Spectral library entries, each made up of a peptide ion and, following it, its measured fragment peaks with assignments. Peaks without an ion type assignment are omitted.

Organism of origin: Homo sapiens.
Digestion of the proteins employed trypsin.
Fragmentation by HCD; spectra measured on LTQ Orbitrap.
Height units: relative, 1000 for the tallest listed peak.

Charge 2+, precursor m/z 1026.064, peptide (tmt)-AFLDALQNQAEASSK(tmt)
m/z=230.170 | i=876 | ann=intact tag / m/z=243.109 | i=48 | ann=QN internal / m/z=273.213 | i=220 | ann=a1
m/z=301.208 | i=476 | ann=b1 / m/z=376.188 | i=68 | ann=FLD internal / m/z=376.276 | i=158 | ann=y1
m/z=420.281 | i=144 | ann=a2 / m/z=448.277 | i=423 | ann=b2 / m/z=463.309 | i=159 | ann=y2
m/z=533.367 | i=64 | ann=a3 / m/z=550.340 | i=293 | ann=y3 / m/z=561.361 | i=107 | ann=b3
m/z=621.377 | i=292 | ann=y4 / m/z=676.388 | i=1000 | ann=b4 / m/z=747.424 | i=394 | ann=b5
m/z=821.456 | i=109 | ann=y6 / m/z=832.514 | i=83 | ann=a6 / m/z=860.505 | i=257 | ann=b6
m/z=988.566 | i=101 | ann=b7 / m/z=1046.527 | i=58 | ann=y8-NH3 / m/z=1063.563 | i=85 | ann=y8
m/z=1102.609 | i=74 | ann=b8 / m/z=1174.597 | i=87 | ann=y9-NH3 / m/z=1191.619 | i=119 | ann=y9
m/z=1230.665 | i=76 | ann=b9 / m/z=1304.691 | i=69 | ann=y10 / m/z=1375.738 | i=53 | ann=y11
m/z=1376.732 | i=62 | ann=y11 M+1 / m/z=1430.757 | i=64 | ann=b11
Estimated confidence: high, 99%